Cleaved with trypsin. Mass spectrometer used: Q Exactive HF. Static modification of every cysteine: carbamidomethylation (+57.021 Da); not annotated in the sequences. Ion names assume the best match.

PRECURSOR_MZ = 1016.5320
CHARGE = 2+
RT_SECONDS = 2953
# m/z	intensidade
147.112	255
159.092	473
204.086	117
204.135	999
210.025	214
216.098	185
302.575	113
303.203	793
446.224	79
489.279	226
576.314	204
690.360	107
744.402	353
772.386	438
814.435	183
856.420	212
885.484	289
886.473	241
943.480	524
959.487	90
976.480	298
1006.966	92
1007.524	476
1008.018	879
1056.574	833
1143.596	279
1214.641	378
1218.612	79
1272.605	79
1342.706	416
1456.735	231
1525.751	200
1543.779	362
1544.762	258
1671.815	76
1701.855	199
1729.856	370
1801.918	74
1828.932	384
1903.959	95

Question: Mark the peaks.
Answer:
m/z 147.112: y1
m/z 159.092: imm W
m/z 204.135: y2
m/z 303.203: y3
m/z 489.279: y4
m/z 576.314: y5
m/z 690.360: y6
m/z 744.402: y13²⁺
m/z 772.386: b14²⁺
m/z 814.435: b7
m/z 856.420: b15-H2O²⁺
m/z 943.480: b8
m/z 959.487: y17²⁺
m/z 976.480: y9
m/z 1007.524: precursor-H2O²⁺
m/z 1008.018: precursor-NH3²⁺
m/z 1056.574: b9
m/z 1143.596: b10
m/z 1214.641: b11
m/z 1218.612: y11
m/z 1342.706: b12
m/z 1456.735: b13
m/z 1525.751: b14-H2O
m/z 1543.779: b14
m/z 1701.855: a15
m/z 1729.856: b15
m/z 1828.932: b16

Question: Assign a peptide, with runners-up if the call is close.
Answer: NSLTERIEISAQNSWVGK
ID confidence: high
Next best: none

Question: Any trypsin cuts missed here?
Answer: 1, after R6.